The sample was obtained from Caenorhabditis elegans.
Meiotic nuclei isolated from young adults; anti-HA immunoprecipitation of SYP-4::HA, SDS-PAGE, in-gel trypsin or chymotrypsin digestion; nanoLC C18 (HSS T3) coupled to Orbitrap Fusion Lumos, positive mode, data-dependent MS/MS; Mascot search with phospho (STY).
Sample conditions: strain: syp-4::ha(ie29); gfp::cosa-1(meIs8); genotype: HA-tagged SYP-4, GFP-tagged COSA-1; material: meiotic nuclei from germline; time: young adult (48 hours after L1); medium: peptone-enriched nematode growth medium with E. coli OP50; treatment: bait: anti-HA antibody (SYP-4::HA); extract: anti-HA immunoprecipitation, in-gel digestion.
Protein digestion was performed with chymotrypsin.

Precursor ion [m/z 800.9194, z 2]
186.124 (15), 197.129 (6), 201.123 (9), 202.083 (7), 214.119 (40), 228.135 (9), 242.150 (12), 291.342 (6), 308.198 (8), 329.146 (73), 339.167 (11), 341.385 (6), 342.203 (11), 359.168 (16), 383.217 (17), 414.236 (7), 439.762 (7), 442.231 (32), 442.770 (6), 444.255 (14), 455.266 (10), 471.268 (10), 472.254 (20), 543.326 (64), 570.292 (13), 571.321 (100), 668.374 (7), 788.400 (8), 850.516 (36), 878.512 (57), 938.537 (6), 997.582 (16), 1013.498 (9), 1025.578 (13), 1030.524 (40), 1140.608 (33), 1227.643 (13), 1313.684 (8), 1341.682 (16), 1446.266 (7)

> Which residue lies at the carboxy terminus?
The residue is leucine or isoleucine (L/I).

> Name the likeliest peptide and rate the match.
SDRIVPPIFDSNQL
Confidence: 0.99

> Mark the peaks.
  197.129 internal-VP
  202.083 internal-SN
  242.150 y2-H2O
  308.198 internal-PPI
  359.168 b3
  383.217 b7^2
  439.762 b8^2
  444.255 a4
  455.266 internal-PPIF
  472.254 b4
  543.326 a5
  570.292 internal-PPIFD
  571.321 b5
  668.374 b6
  850.516 a8
  878.512 b8
  997.582 a9
  1013.498 y9-NH3
  1025.578 b9
  1030.524 y9
  1140.608 b10
  1227.643 b11
  1313.684 a12
  1341.682 b12

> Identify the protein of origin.
Cytochrome P450 (cyp-25a2, Q27476), residues 108 to 121.

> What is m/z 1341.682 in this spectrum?
m/z 1341.682 = b12; the first 12 residues (SDRIVPPIFDSN), charge 1+.

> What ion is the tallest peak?
The annotation at m/z 571.321 is b5, which stands for the first 5 residues (SDRIV), charge 1+.

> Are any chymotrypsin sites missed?
1, located after F9.